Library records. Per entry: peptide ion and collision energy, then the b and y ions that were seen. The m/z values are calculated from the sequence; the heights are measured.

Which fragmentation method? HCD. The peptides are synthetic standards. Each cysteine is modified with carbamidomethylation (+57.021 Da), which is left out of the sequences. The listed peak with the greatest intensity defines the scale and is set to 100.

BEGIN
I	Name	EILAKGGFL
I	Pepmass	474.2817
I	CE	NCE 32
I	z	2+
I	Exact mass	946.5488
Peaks
132.102(35.0) = y1,
243.134(21.0) = b2,
279.170(8.0) = y2,
353.218(6.0) = y7^2,
356.218(2.0) = b3,
393.213(3.0) = y4,
521.308(61.0) = y5,
592.345(100.0) = y6,
669.393(2.0) = b7,
705.429(68.0) = y7,
816.461(2.0) = b8,
818.513(1.0) = y8
END

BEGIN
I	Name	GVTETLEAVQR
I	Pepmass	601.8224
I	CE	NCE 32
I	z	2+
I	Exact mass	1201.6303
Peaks
157.097(21.0) = b2,
175.119(12.0) = y1,
258.145(17.0) = b3,
303.178(15.0) = y2,
358.208(1.0) = y6^2,
387.187(4.0) = b4,
402.246(18.0) = y3,
408.732(1.0) = y7^2,
473.283(53.0) = y4,
488.235(4.0) = b5,
601.319(2.0) = b6,
602.326(91.0) = y5,
715.410(64.0) = y6,
816.457(100.0) = y7,
945.500(35.0) = y8,
1028.526(6.0) = b10,
1046.548(35.0) = y9
END

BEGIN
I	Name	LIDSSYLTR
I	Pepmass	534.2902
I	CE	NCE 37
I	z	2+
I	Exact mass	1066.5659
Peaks
175.119(16.0) = y1,
227.175(12.0) = b2,
276.167(3.0) = y2,
342.202(3.0) = b3,
389.251(4.0) = y3,
552.314(8.0) = y4,
639.346(9.0) = y5,
726.378(40.0) = y6,
841.405(100.0) = y7,
954.489(13.0) = y8
END

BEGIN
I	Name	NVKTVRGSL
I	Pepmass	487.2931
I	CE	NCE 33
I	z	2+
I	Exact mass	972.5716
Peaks
132.102(1.0) = y1,
214.119(11.0) = b2,
349.719(2.0) = b6^2,
380.737(25.0) = y7^2,
421.746(3.0) = b8^2,
430.272(9.0) = y8^2,
432.257(5.0) = y4,
531.325(15.0) = y5,
632.373(87.0) = y6,
760.468(100.0) = y7,
859.536(3.0) = y8
END

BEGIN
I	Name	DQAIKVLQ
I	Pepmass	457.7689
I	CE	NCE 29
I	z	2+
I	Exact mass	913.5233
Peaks
147.076(33.0) = y1,
244.093(100.0) = b2,
260.160(10.0) = y2,
315.130(40.0) = b3,
359.229(3.0) = y3,
428.214(13.0) = b4,
487.324(27.0) = y4,
556.309(6.0) = b5,
600.408(25.0) = y5,
655.377(22.0) = b6,
671.445(59.0) = y6,
768.461(18.0) = b7
END